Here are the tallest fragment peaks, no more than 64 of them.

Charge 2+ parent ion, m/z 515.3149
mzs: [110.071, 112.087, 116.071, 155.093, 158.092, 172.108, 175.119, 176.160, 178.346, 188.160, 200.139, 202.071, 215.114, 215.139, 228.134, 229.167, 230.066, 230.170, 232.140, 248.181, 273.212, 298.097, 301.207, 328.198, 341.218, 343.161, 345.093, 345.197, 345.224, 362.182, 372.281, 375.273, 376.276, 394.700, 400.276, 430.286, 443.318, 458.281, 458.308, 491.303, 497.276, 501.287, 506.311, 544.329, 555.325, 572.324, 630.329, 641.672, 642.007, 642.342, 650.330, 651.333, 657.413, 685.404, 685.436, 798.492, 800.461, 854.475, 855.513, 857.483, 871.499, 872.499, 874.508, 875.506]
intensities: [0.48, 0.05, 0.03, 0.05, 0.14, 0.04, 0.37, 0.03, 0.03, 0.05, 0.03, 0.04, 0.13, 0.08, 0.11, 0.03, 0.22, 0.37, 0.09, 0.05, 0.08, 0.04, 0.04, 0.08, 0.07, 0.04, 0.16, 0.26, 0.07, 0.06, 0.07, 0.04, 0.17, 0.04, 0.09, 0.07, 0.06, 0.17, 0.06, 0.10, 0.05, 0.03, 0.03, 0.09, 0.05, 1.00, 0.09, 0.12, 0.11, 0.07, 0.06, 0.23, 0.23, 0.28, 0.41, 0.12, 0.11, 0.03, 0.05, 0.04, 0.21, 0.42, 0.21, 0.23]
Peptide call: (+229.16)-DLNILGR - 0.99
Mods: a TMT 6/10/11-plex tag on the N-terminus
Chemical formula: C42[13C]4H81N12[15N]O13
Explained intensity: 51%
Cleavages seen: 6 of 6
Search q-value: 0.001
Measured neutral mass: 1028.615 Da
Fragment assignments: 175.119 y1 | 232.140 y2 | 345.224 y3 | 458.308 y4 | 685.436 y6 | 345.197 b1 | 458.281 b2 | 572.324 b3 | 685.404 b4 | 798.492 b5 | 855.513 b6 | 158.092 y1-NH3 | 215.114 y2-NH3 | 328.198 y3-NH3 | 555.325 y5-NH3 | 430.286 a2 | 544.329 a3 | 657.413 a4 | 506.311 precursor-H2O++ | 200.139 LN-CO internal | 228.134 LN internal | 341.218 LNI internal | 112.087 immonium R-NH3 | 230.170 intact tag

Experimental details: Species listed for the study: Homo sapiens and Mus musculus. Recorded for this sample: material: patient-derived xenograft tumor; clinical group: ER-positive breast cancer; fraction: 05. Proteolytic enzyme: trypsin. Instrument and fragmentation method: LTQ Orbitrap, HCD.